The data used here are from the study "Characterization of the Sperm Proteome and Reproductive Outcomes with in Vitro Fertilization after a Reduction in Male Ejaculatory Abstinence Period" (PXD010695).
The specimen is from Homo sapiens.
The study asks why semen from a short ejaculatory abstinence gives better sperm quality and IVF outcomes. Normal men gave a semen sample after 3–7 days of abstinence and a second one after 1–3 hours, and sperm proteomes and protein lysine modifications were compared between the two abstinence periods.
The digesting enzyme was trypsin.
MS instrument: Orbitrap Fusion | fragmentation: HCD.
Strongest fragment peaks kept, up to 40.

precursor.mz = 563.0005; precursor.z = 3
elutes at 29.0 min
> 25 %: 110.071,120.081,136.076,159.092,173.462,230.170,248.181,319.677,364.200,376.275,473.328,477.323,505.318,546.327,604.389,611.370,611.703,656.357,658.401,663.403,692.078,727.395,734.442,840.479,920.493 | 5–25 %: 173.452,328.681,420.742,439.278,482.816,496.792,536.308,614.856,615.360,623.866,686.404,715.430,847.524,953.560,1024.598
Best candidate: [+229.1629]-GGPSQALIAWTK[+229.1629] - fairly high, 90%
PTMs: a TMT 6/10/11-plex tag on the N-terminus and a TMT 6/10/11-plex tag on K12
Calculated mass: 1685.9870 Da
Precursor mass error: -4.4 ppm
Intensity explained: 43%
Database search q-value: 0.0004
Residues whose order the peaks leave open: G1-P3, S4-Q5
Assignments:
mz,ion
727.40,b6
376.28,y1
663.40,y3
477.32,y2
840.48,b7
230.17,cleaved tag
734.44,y4
656.36,b5
159.09,W immonium
623.87,y9^2
1024.60,b9
615.36,y9-NH3^2
847.52,y5
953.56,b8